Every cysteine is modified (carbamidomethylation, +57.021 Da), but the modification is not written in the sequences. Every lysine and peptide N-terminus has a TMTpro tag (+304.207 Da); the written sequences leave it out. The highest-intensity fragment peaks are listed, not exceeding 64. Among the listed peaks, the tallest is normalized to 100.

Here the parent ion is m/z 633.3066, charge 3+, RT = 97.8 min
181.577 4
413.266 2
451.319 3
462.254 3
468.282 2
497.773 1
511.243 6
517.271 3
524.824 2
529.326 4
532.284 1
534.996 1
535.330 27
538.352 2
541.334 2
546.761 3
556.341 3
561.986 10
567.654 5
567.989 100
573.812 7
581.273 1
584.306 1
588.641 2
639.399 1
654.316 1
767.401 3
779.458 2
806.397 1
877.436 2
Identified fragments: {"451.319": "y1", "538.352": "y2", "639.399": "y3", "806.397": "y4", "877.436": "y5", "517.271": "y6^2", "573.812": "y7^2", "511.243": "b5^2", "546.761": "b6^2", "779.458": "y5-H3PO4", "468.282": "y6-H3PO4^2", "524.824": "y7-H3PO4^2", "654.316": "b3-H3PO4", "767.401": "b4-H3PO4", "462.254": "b5-H3PO4^2", "497.773": "b6-H3PO4^2", "581.273": "b7-H3PO4^2"}
First choice: LS[+79.9663]S[+79.9663]LRAS[+79.9663]TSK
Chance of being right: 90%
Modified residues: phosphorylation on S2, phosphorylation on S3 and phosphorylation on S7
Monoisotopic mass: 1896.9010 Da
Error: -1.6 ppm
Share of listed intensity explained: 21%
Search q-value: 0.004
From protein: Small ribosomal subunit protein eS6 (Rps6, P62754)
Residues: 234-243
Species: Mus musculus
Measured neutral mass: 1896.898 Da

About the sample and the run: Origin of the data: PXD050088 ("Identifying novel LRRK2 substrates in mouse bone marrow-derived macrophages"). The sample was prepared from Mus musculus. Sample conditions: material: bone marrow-derived macrophages. The proteins were cleaved with trypsin. These are CID spectra acquired on Orbitrap Eclipse.